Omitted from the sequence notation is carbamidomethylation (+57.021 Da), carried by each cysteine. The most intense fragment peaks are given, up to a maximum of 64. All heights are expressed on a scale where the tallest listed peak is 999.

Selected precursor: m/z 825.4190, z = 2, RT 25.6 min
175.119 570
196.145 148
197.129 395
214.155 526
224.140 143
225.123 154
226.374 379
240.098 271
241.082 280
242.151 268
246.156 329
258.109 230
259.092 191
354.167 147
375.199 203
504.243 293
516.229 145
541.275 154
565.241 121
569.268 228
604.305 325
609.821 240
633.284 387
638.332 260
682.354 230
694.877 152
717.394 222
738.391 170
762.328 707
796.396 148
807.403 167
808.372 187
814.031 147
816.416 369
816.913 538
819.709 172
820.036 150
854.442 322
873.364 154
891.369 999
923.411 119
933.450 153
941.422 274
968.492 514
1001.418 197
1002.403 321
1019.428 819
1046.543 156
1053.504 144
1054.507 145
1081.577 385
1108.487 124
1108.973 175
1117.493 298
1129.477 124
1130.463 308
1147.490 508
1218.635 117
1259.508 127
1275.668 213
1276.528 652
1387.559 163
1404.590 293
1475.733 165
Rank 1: SSSLGHLNHLGGSLDR
ID confidence: near certain, 99%
Monoisotopic mass: 1648.8281 Da
Precursor mass error: -2.8 ppm
Matched intensity: 32%
From protein: NEDD4-binding protein 3 (N4BP3, O15049)
Neutral mass: 1648.823 Da
Termini: one end was not made by the enzyme
Residues the ladder does not order: G11-D15
Peak identities:
y1	175.12
y6	604.31
y7	717.39
y8	854.44
y9	968.49
y10	1081.58
y11	1218.64
y11 2+	609.82
y12	1275.67
y12 2+	638.33
y13 2+	694.88
y14 2+	738.39
b6	569.27
b7	682.35
b8	796.40
b9	933.45
b10	1046.54
b15	1475.73
a6	541.28
precursor-H2O 2+	816.42
precursor-NH3 2+	816.91

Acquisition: organism=Homo sapiens. Experimental condition: strain: MCF7; material: cells; extract: pan-14-3-3 immunoprecipitation. Protein cleavage by trypsin. Instrument: Orbitrap Exploris 480, HCD.